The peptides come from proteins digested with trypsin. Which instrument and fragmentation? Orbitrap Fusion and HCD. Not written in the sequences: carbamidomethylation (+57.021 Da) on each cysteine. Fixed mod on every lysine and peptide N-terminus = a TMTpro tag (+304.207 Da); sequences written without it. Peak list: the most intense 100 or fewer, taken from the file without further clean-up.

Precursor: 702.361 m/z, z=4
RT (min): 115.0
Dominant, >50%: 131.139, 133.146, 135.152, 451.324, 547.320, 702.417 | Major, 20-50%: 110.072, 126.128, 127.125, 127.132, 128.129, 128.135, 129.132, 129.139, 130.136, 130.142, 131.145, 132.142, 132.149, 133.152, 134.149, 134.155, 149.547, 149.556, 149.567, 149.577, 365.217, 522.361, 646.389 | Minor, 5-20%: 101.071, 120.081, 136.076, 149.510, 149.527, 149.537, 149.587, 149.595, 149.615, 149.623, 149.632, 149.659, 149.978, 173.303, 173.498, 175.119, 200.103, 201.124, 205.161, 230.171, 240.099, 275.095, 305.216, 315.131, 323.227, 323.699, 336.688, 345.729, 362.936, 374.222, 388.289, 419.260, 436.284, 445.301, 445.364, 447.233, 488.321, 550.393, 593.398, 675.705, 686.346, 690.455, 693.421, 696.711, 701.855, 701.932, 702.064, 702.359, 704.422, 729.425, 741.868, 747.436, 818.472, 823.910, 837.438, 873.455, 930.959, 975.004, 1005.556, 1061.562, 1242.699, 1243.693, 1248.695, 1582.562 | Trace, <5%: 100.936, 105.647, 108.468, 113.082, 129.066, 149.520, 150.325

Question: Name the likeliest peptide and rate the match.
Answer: NQVTAQDVFQDNHEEGPAAK - almost certain, 99%

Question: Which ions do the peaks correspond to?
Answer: 451.324 [y1]; 133.146 [reporter]; 135.152 [reporter]; 547.320 [b2]; 131.139 [reporter]; 133.152 [reporter]; 134.149 [reporter]; 128.129 [reporter]; 132.142 [reporter]; 129.132 [reporter]; 131.145 [reporter]; 130.142 [reporter]; 128.135 [reporter]; 134.155 [reporter]; 127.132 [reporter]; 130.136 [reporter]; 522.361 [y2]; 646.389 [b3]; 127.125 [reporter]; 129.139 [reporter]; 132.149 [reporter]; 126.128 [reporter]; 110.072 [immonium H]; 747.436 [b4]; 823.910 [y12²⁺]; 690.455 [y4]; 305.216 [intact tag]; 741.868 [y11-NH3²⁺]; 593.398 [y3]; 419.260 [b1]; 930.959 [y14²⁺]; 315.131 [internal AQD]; 873.455 [y13²⁺]; 818.472 [b5]; 1061.562 [b7]; 729.425 [b4-H2O]; 1005.556 [y7]; 120.081 [immonium F]; 345.729 [y4²⁺]; 686.346 [y10²⁺]; 101.071 [immonium Q]